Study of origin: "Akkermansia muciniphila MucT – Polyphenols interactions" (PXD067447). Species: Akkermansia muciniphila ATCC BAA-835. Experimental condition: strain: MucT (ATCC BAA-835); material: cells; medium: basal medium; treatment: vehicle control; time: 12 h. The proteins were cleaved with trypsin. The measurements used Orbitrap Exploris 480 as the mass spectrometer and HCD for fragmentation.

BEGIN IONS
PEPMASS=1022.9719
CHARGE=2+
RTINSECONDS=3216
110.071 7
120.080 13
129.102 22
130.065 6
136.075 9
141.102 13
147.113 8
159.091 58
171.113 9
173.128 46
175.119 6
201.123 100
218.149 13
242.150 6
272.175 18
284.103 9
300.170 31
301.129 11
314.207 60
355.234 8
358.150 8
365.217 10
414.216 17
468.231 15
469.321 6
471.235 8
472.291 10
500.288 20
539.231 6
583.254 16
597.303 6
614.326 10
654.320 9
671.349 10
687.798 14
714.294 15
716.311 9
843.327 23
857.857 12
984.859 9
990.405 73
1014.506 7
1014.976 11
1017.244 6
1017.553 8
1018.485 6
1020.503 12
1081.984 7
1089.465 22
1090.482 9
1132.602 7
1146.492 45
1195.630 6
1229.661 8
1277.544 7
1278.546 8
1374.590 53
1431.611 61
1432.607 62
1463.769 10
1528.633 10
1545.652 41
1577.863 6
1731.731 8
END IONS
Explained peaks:
147.11 y1
218.15 y2
365.22 y3
468.23 y4
583.25 y5
714.29 y6
843.33 y7
990.41 y8
1089.47 y9
1146.49 y10
1277.54 y11
1374.59 y12
687.80 y12^2+
1431.61 y13
716.31 y13^2+
1545.65 y14
1731.73 y15
201.12 b2
314.21 b3
500.29 b4
614.33 b5
671.35 b6
129.10 y1-H2O
1528.63 y14-NH3
857.86 y15-NH3^2+
597.30 b5-NH3
654.32 b6-NH3
173.13 a2
472.29 a4
272.18 internal-LW-CO
300.17 internal-LW
301.13 internal-WN
358.15 internal-WNG
414.22 internal-LWN
471.24 internal-LWNG
120.08 imm F
159.09 imm W
1278.55 y11 iso1
1432.61 y13 iso1
ID: TVLWNGPMGVFEMDCFAK (0.99)
Mods: none
Elemental formula: C93H137N21O25S3
Theoretical neutral mass: 2043.9257 Da
Matched intensity: 83%
Cleavages seen: 16 of 17
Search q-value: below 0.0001
Taxon: Akkermansia muciniphila
Residues the ladder does not order: T1-V2